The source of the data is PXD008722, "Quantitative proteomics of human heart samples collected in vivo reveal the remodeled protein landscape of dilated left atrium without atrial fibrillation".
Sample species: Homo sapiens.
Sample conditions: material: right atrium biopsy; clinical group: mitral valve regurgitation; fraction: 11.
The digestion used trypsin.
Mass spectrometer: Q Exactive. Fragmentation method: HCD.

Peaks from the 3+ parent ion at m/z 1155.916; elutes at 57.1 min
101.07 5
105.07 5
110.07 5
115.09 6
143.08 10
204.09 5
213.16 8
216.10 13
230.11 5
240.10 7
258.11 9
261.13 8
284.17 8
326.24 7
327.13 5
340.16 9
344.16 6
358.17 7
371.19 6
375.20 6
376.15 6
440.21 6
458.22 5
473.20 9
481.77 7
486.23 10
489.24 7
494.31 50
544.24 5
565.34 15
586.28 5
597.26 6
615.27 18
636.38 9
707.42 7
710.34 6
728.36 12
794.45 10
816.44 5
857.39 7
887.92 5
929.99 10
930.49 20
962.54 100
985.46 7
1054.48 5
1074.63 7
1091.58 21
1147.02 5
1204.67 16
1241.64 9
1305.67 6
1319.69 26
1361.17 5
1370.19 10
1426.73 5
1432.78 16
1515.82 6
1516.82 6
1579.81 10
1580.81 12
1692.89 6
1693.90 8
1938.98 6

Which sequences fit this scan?
AASQQEIEQSIETLNMLM(+15.99)LDLEPASAAAPLHK
Assignment confidence: very likely

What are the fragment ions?
  284.17 y2
  494.31 y4
  565.34 y5
  636.38 y6
  707.42 y7
  794.45 y8
  962.54 y10
  481.77 y10 2+
  1091.58 y11
  1204.67 y12
  1319.69 y13
  1432.78 y14
  1579.81 y15
  1692.89 y16
  143.08 b2
  230.11 b3
  358.17 b4
  486.23 b5
  615.27 b6
  728.36 b7
  857.39 b8
  985.46 b9
  1515.82 y15-CH4SO
  1361.17 y25-NH3 2+
  340.16 b4-H2O
  597.26 b6-H2O
  710.34 b7-H2O
  1054.48 b10-H2O
  115.09 a2
  216.10 internal-SQ
  240.10 internal-QE-H2O
  258.11 internal-QE
  261.13 internal-LM(+15.99)
  344.16 internal-SQQ
  371.19 internal-QEI
  376.15 internal-M(+15.99)LD
  458.22 internal-IEQS
  473.20 internal-SQQE
  489.24 internal-LM(+15.99)LD
  101.07 immonium Q
  110.07 immonium H
  1516.82 y15-CH4SO M+1
  1580.81 y15 M+1
  1693.90 y16 M+1

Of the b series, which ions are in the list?
b2, b3, b4, b5, b6, b7, b8 and b9.